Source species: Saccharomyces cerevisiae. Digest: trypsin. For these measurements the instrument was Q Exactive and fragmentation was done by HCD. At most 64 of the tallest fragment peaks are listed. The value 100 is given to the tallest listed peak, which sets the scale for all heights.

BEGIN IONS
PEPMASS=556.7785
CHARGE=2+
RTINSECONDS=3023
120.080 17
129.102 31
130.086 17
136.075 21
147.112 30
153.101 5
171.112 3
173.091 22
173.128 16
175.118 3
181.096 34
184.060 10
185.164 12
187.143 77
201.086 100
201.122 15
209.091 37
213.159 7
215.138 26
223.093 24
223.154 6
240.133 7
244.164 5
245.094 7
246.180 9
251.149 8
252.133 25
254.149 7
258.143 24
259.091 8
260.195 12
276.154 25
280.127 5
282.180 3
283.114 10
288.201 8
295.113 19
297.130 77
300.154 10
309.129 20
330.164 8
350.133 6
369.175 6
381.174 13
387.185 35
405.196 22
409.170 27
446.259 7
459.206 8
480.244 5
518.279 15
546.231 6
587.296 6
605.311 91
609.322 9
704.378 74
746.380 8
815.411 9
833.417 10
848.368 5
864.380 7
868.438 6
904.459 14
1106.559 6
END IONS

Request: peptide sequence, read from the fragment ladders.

Charge 2+ and m/z 556.7785 put the neutral mass of the precursor at 1111.542 Da.

y fragments, read from the C-terminus, starting with one water and one proton (19.018):
y1 147.112: +128.094 = K
y2 276.154: +129.042 = E
y3 405.196: +129.042 = E
y4 518.279: +113.083 = L/I
y5 605.311: +87.032 = S
y6 704.378: +99.067 = V
y7 833.417: +129.039 = E
y8 904.459: +71.042 = A
Interval from the last y ion to the full peptide (MH+): 208.09 = perhaps A + H (order unknown)

Reading from the N-terminal end, the b series starts at a proton (1.007):
b2 209.091: +208.084 = perhaps A + H (order unknown)
b3 280.127: +71.036 = A
b4 409.170: +129.043 = E

Reading, N- to C-terminus: <gap 208.084>AEVSLEEK (unresolved stretches are given as masses). I and L are not distinguished.

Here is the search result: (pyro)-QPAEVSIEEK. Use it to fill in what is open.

- (pyro)-QP: calculated 208.085, observed 208.084
Its calculated mass is 1111.540 Da, and the precursor gives 1111.542.

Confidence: 0.99
Assigned peaks: 147.112 (y1); 276.154 (y2); 405.196 (y3); 518.279 (y4); 605.311 (y5); 704.378 (y6); 833.417 (y7); 904.459 (y8); 209.091 (b2); 280.127 (b3); 409.170 (b4); 129.102 (y1-H2O); 130.086 (y1-NH3); 258.143 (y2-H2O); 387.185 (y3-H2O); 587.296 (y5-H2O); 815.411 (y7-H2O); 181.096 (a2); 252.133 (a3); 381.174 (a4); 173.091 (AE-CO internal); 173.128 (SI-CO internal); 201.086 (AE internal); 201.122 (SI internal); 259.091 (EE internal); 300.154 (AEV internal); 330.164 (SIE internal); 459.206 (SIEE internal)